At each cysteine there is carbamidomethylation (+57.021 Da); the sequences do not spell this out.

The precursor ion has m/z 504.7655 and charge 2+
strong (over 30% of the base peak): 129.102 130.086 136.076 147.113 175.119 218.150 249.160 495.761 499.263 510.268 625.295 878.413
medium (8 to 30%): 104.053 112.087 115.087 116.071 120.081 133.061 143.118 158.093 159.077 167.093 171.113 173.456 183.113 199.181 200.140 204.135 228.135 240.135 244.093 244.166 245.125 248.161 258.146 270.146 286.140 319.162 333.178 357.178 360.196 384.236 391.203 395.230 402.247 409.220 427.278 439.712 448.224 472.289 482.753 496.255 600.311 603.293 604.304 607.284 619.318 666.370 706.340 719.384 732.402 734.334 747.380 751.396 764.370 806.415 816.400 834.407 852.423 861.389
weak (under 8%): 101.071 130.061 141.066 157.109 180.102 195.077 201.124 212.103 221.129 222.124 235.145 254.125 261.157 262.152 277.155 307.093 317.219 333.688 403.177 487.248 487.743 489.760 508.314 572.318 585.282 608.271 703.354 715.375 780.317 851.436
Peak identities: R-NH3 immonium at 112.087, F immonium at 120.081, y1-H2O+ at 157.109, y1-NH3+ at 158.093, y1+ at 175.119, a2+ at 200.140, b2+ at 228.135, y2-NH3+ at 245.125, y2+ at 262.152, b3+ at 384.236, y6++ at 391.203, y3+ at 409.220, y7-NH3++ at 439.712, y7++ at 448.224, precursor-H2O++ at 495.761, precursor-NH3++ at 496.255, b4+ at 499.263, y4+ at 510.268, a5+ at 572.318, b5+ at 600.311, y5-H2O+ at 607.284, y5-NH3+ at 608.271, y5+ at 625.295, a6+ at 719.384, b6+ at 747.380, y6-NH3+ at 764.370, a7+ at 806.415, b7-H2O+ at 816.400, b7+ at 834.407, y7-NH3+ at 878.413
Likeliest peptide: INRDTFSR
Conf.: 99%
Mods: none
Molecular formula: C42H69N15O14
Mass error: +1.6 ppm
Bonds covered: 7 of 7
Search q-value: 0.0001
Protein match: Galactose-1-phosphate uridylyltransferase (galT, Q8RHC9)
Position in protein: 234-241
Measured neutral mass: 1007.516 Da
Residues whose order the peaks leave open: none

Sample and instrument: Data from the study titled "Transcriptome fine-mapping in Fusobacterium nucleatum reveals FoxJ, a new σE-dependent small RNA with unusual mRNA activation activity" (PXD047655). The sample comes from Fusobacterium nucleatum subsp. nucleatum ATCC 23726. Sample details: strain: ATCC 23726; material: cells; genome: NZ_CP028109.1. Protein cleavage by trypsin. How were the spectra acquired? On Orbitrap Fusion, using HCD.